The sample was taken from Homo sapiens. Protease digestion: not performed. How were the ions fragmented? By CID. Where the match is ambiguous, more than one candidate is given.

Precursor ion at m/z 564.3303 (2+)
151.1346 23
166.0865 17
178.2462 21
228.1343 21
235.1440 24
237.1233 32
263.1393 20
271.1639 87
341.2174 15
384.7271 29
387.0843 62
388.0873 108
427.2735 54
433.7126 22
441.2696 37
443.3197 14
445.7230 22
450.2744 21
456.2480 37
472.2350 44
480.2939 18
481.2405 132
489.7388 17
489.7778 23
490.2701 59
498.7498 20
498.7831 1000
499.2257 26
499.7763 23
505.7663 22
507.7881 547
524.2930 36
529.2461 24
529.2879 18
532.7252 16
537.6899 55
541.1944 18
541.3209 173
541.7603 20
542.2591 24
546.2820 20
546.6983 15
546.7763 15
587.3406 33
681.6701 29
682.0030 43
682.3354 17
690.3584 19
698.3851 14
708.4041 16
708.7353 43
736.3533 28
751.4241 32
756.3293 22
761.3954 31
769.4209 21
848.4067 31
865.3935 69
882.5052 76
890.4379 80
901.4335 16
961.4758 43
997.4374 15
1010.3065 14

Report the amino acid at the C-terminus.
Residue: leucine or isoleucine (L/I).

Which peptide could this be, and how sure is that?
RRIDLNLDI
Chance of being right: 98%
Alternative assignments: nothing close

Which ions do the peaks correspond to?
{"587.3406": "y5", "541.3209": "b4", "271.1639": "b4²⁺", "384.7271": "b6²⁺", "441.2696": "b7²⁺", "498.7831": "b8²⁺", "456.2480": "y4-H2O", "524.2930": "b4-NH3", "751.4241": "b6-NH3", "489.7778": "b8-H2O²⁺", "490.2701": "b8-NH3²⁺", "228.1343": "internal LN", "341.2174": "internal LNL"}
Another precursor seems to contribute: QRYELAEAF, charge 2, m/z 563.78; its peaks: y1 166.0865, y2 237.1233, b5 690.3584, b6 761.3954, b7 890.4379, b8 961.4758